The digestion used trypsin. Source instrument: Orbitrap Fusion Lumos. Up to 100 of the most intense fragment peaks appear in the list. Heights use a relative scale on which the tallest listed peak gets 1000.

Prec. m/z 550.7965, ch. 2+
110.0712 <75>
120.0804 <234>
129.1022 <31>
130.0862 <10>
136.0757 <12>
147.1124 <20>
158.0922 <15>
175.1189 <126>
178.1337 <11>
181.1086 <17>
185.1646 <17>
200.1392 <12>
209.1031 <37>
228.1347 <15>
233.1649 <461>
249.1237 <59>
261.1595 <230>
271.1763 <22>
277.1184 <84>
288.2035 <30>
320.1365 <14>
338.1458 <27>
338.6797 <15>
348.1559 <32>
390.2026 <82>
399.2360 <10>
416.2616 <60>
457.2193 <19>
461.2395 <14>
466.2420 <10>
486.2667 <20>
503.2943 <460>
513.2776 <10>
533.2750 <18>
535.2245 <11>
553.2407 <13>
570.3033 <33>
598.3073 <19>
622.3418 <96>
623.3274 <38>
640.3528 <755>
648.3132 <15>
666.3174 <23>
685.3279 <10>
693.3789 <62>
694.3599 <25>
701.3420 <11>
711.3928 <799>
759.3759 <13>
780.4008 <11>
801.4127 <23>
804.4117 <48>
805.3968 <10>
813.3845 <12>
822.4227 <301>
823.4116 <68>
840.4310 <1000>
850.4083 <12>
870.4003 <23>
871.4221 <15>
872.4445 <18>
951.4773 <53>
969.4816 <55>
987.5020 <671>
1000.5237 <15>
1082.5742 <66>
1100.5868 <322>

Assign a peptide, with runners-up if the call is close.
#1 LFEAHSQLR (prob. 99%)

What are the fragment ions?
y1 = 175.1189; y2 = 288.2035; y3 = 416.2616; y4 = 503.2943; y5 = 640.3528; y6 = 711.3928; y7 = 840.4310; y8 = 987.5020; b2 = 261.1595; b3 = 390.2026; b4 = 461.2395; b6 = 685.3279; b7 = 813.3845; y1-NH3 = 158.0922; y2-NH3 = 271.1763; y3-NH3 = 399.2360; y4-NH3 = 486.2667; y5-H2O = 622.3418; y5-NH3 = 623.3274; y6-H2O = 693.3789; y6-NH3 = 694.3599; y7-H2O = 822.4227; y7-NH3 = 823.4116; y8-H2O = 969.4816; a2 = 233.1649; p = 1100.5868; int(AH-CO) = 181.1086; int(AH) = 209.1031; int(FE-CO) = 249.1237; int(FE) = 277.1184; int(EAH-H2O) = 320.1365; int(EAH) = 338.1458; int(FEA) = 348.1559; int(HSQL) = 466.2420; H immonium = 110.0712; F immonium = 120.0804

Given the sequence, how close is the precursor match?
The deviation from the calculated m/z of 550.7960 is +0.9 ppm.

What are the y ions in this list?
y1, y2, y3, y4, y5, y6, y7 and y8.

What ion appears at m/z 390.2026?
That peak, m/z 390.2026, is b3: the first 3 residues (LFE), charge 1+.

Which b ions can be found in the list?
b2, b3, b4, b6 and b7.